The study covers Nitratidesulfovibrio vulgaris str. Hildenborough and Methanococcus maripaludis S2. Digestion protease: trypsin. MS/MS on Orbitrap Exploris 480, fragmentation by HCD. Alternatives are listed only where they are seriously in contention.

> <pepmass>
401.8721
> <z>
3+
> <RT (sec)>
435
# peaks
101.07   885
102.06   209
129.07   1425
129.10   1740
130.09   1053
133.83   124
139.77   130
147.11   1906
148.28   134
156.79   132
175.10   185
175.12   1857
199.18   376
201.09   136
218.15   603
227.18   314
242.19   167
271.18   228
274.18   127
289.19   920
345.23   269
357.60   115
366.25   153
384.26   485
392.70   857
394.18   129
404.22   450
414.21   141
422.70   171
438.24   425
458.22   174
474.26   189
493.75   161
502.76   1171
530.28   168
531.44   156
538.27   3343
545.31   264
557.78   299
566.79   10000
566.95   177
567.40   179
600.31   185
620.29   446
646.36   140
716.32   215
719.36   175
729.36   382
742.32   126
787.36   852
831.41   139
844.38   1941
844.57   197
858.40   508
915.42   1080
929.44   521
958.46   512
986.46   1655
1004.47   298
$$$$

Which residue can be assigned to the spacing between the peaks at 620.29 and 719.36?
The observed gap, 99.07, agrees with the residue mass of valine (V), 99.07.

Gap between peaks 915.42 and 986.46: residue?
The distance between the peaks is 71.04, which fits the residue mass of alanine (A), 71.04.

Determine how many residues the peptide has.
12 residues in total.

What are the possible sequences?
* AGAERVSEDAAK (confidence 0.99)

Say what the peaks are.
{"101.07": "a2+", "102.06": "immonium E", "129.07": "b2+", "129.10": "y1-H2O+", "130.09": "y1-NH3+", "147.11": "y1+", "201.09": "int(AE)", "218.15": "y2+", "271.18": "y3-H2O+", "289.19": "y3+", "404.22": "y4+", "414.21": "int(GAER)", "438.24": "y8++", "458.22": "b9++", "493.75": "y9-H2O++", "502.76": "y9++", "538.27": "y10++", "557.78": "y11-H2O++", "566.79": "y11++", "620.29": "y6+", "719.36": "y7+", "915.42": "b9+", "958.46": "a10+", "986.46": "b10+"}

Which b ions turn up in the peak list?
b2, b9 and b10.